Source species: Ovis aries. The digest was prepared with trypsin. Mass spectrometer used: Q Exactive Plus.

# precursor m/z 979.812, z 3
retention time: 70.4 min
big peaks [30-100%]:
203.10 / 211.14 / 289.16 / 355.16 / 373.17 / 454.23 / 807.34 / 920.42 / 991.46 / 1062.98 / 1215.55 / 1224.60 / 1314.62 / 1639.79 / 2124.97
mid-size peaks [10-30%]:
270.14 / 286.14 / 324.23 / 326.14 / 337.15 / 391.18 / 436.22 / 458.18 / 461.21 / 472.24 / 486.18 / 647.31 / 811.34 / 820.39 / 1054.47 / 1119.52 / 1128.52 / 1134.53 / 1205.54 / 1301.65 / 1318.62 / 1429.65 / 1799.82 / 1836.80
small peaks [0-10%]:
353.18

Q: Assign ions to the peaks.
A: [(289.16, "y2"), (461.21, "y4"), (647.31, "y6"), (807.34, "y7"), (920.42, "y8"), (991.46, "y9"), (1128.52, "y10"), (1215.55, "y11"), (1314.62, "y12"), (1429.65, "y13"), (1639.79, "y15"), (820.39, "y15++"), (1799.82, "y16"), (2124.97, "y19"), (1062.98, "y19++"), (1119.52, "y20++"), (1224.60, "y22++"), (203.10, "b2"), (391.18, "b4"), (1054.47, "y19-NH3++"), (286.14, "b3-H2O"), (373.17, "b4-H2O"), (472.24, "b5-H2O"), (211.14, "internal-PL"), (324.23, "internal-PLL"), (486.18, "internal-PNNC(+57.02)")]

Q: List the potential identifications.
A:
1. TTTSVPLLPNNC(+57.02)PLDVSHAIC(+57.02)SVGDNR (confident, 99%)

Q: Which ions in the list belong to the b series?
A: b2 and b4.